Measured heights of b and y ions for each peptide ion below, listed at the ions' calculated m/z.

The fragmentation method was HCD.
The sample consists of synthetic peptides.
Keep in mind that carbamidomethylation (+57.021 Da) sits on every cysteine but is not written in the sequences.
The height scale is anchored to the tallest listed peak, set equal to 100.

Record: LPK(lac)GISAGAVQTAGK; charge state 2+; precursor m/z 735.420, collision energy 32
147.113;26% = y1,
204.134;25% = y2,
211.144;6% = b2,
275.171;12% = y3,
376.219;21% = y4,
411.260;29% = b3,
445.241;4% = y10^2+,
468.282;31% = b4,
504.278;14% = y5,
581.366;20% = b5,
598.338;1% = b12^2+,
603.346;8% = y6,
630.351;3% = y13^2+,
668.398;1% = b6,
674.383;1% = y7,
678.878;100% = y14^2+,
731.405;20% = y8,
796.456;2% = b8,
802.442;10% = y9,
867.493;3% = b9,
889.474;48% = y10,
966.562;10% = b10,
1002.558;12% = y11,
1059.579;46% = y12,
1094.620;1% = b11,
1259.695;13% = y13,
1266.705;1% = b13,
1356.748;3% = y14

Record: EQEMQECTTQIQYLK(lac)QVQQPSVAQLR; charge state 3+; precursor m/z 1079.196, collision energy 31
175.119;12% = y1,
244.153;1% = y4^2+,
258.108;8% = b2,
288.203;8% = y2,
337.203;1% = y6^2+,
385.730;6% = y7^2+,
387.151;6% = b3,
416.262;11% = y3,
449.759;1% = y8^2+,
487.299;22% = y4,
513.788;1% = y9^2+,
518.192;4% = b4,
563.322;1% = y10^2+,
586.367;2% = y5,
627.352;1% = y11^2+,
646.250;4% = b5,
673.399;4% = y6,
727.410;3% = y12^2+,
770.452;100% = y7,
775.293;6% = b6,
783.952;1% = y13^2+,
865.483;1% = y14^2+,
898.510;22% = y8,
1026.569;35% = y9,
1125.637;17% = y10,
1231.147;1% = y20^2+,
1253.696;14% = y11,
1282.094;1% = b20^2+,
1375.144;1% = b22^2+,
1453.812;5% = y12,
1566.896;4% = y13,
1729.960;1% = y14,
1858.018;1% = y15,
1971.102;1% = y16

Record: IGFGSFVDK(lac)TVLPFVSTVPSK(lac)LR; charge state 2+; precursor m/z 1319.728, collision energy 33
175.119;6% = y1,
288.203;1% = y2,
375.203;2% = b4,
462.235;2% = b5,
609.303;2% = b6,
672.404;29% = y5,
708.372;2% = b7,
771.472;4% = y6,
823.398;4% = b8,
872.520;3% = y7,
959.552;16% = y8,
1023.515;1% = b9,
1058.620;5% = y9,
1124.562;3% = b10,
1223.631;1% = b11,
1302.742;100% = y11,
1415.826;36% = y12,
1514.894;14% = y13,
1615.942;18% = y14,
1816.058;4% = y15,
1931.085;8% = y16

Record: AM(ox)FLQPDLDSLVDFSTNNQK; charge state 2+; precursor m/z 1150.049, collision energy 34
147.113;12% = y1,
219.080;100% = b2,
275.171;5% = y2,
366.148;93% = b3,
389.214;22% = y3,
479.232;11% = b4,
503.257;19% = y4,
604.305;11% = y5,
691.337;24% = y6,
838.405;22% = y7,
953.432;24% = y8,
1052.501;14% = y9,
1165.585;4% = y10,
1252.617;10% = y11,
1367.644;5% = y12,
1480.728;9% = y13,
1692.807;31% = y15

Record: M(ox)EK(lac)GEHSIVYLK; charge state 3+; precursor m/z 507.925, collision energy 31
147.113;100% = y1,
260.197;38% = y2,
261.668;1% = y4^2+,
277.085;4% = b2,
400.666;13% = b6^2+,
423.260;20% = y3,
430.255;17% = y7^2+,
477.201;24% = b3,
500.724;11% = b8^2+,
522.329;21% = y4,
523.287;40% = y9^2+,
623.346;53% = y10^2+,
635.413;13% = y5,
663.265;1% = b5,
687.867;1% = y11^2+,
688.332;17% = b11^2+,
722.445;45% = y6,
800.324;3% = b6,
859.504;5% = y7,
887.356;3% = b7,
988.546;1% = y8,
1045.568;7% = y9,
1099.509;1% = b9,
1245.684;2% = y10,
1262.572;3% = b10

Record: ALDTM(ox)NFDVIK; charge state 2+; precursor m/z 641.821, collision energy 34
147.113;100% = y1,
185.128;75% = b2,
260.197;42% = y2,
300.155;26% = b3,
359.265;19% = y3,
474.292;32% = y4,
621.361;26% = y5,
735.404;53% = y6,
809.350;8% = b7,
882.439;32% = y7,
983.487;32% = y8,
1098.514;56% = y9

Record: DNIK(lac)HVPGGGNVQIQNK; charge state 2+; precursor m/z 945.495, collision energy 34
147.113;8% = y1,
230.077;24% = b2,
261.156;17% = y2,
343.161;20% = b3,
389.214;9% = y3,
502.298;13% = y4,
543.277;27% = b4,
630.357;11% = y5,
680.336;70% = b5,
729.425;4% = y6,
779.405;39% = b6,
1111.585;100% = y11,
1161.565;6% = b11,
1210.654;14% = y12,
1347.713;8% = y13,
1501.776;5% = b14

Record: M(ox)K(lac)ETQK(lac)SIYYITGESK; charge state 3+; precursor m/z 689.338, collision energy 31
147.113;54% = y1,
234.145;72% = y2,
348.159;73% = b2,
363.187;36% = y3,
453.715;43% = b6^2+,
477.201;17% = b3,
480.737;15% = y8^2+,
497.232;17% = b7^2+,
521.257;92% = y5,
537.279;17% = y9^2+,
578.249;12% = b4,
580.795;9% = y10^2+,
634.341;62% = y6,
706.308;36% = b5,
744.883;9% = y12^2+,
773.379;26% = b11^2+,
795.406;2% = y13^2+,
797.404;80% = y7,
852.413;2% = b13^2+,
906.424;16% = b6,
960.451;100% = b15^2+,
960.467;100% = y8,
993.456;29% = b7,
1073.551;10% = y9,
1106.540;17% = b8,
1160.583;2% = y10

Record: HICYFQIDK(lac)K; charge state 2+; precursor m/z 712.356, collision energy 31
147.113;60% = y1,
251.150;85% = b2,
347.229;100% = y2,
462.256;41% = y3,
507.269;5% = y7^2+,
575.340;21% = y4,
587.284;2% = y8^2+,
703.398;1% = y5,
850.467;16% = y6,
1013.530;27% = y7,
1173.561;7% = y8